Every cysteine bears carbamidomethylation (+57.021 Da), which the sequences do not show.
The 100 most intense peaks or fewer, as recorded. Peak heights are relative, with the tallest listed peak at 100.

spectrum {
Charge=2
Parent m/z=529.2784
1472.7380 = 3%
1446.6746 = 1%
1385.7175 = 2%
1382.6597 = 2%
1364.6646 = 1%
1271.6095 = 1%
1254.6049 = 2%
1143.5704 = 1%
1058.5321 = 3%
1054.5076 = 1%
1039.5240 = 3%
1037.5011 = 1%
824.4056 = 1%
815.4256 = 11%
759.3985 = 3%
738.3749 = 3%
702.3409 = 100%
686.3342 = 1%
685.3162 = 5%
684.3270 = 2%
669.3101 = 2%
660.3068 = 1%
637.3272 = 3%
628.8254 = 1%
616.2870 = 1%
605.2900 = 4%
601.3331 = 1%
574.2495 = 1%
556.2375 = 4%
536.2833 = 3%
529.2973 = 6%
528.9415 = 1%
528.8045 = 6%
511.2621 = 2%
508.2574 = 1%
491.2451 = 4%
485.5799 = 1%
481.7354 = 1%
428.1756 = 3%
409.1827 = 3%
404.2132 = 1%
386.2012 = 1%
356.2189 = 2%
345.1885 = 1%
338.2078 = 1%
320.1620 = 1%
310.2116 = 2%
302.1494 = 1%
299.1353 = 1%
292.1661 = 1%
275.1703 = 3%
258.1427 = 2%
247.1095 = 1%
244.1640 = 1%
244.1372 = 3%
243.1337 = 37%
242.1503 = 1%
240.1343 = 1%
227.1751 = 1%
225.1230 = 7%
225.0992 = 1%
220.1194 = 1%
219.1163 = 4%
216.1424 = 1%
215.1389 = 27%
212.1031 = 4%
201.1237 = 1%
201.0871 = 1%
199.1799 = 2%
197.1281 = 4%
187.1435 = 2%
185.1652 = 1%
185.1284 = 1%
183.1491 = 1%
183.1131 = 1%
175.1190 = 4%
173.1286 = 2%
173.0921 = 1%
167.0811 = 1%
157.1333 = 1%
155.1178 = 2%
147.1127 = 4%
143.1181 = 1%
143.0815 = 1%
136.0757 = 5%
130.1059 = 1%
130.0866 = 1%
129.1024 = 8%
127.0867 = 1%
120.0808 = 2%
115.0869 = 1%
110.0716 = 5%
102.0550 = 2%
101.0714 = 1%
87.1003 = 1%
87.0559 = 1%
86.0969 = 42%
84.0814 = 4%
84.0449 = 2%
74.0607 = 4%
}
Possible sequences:
1) ELIPNSEQK - very high
Chemical formula: C45H76N12O17
Calculated monoisotopic mass: 1056.5451 Da
Mass error: -2.7 ppm
Intensity explained: 71%
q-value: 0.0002
Neutral mass: 1056.542 Da
Order not fixed by the main ion series: E1-L2
Fragment annotation: y(1) at 147.1127, y(2) at 275.1703, y(3) at 404.2132, y(4) at 491.2451, y(5) at 605.2900, y(6) at 702.3409, y(7) at 815.4256, b(2) at 243.1337, b(3) at 356.2189, y(1)-H2O at 129.1024, y(1)-NH3 at 130.0866, y(2)-NH3 at 258.1427, y(3)-H2O at 386.2012, y(6)-H2O at 684.3270, y(6)-NH3 at 685.3162, b(2)-H2O at 225.1230, b(3)-H2O at 338.2078, a(1) at 102.0550, a(2) at 215.1389, int LI-CO at 199.1799, int PN at 212.1031, int LI at 227.1751, int PNS at 299.1353, int PNSE at 428.1756, int PNSEQ at 556.2375, imm(E-H2O) at 84.0449, imm(K-NH3) at 84.0814, imm(L/I) at 86.0969, imm(N) at 87.0559, imm(Q) at 101.0714, imm(L/I) M+1 at 87.1003, y(1)-H2O M+1 at 130.1059, a(2) M+1 at 216.1424, b(2) M+1 at 244.1372

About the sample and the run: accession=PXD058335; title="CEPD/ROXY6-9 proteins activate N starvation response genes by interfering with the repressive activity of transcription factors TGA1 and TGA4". Organism: Arabidopsis thaliana. Sample details: strain: Col-0; material: root; treatment: biotin 150 µM, 1 h; extract: streptavidin pull-down of biotinylated proteins. The proteins had been digested by trypsin. The experiment used Q Exactive HF as its mass spectrometer. Multiply charged fragments may be listed at their singly charged m/z, since the data were charge-deconvoluted.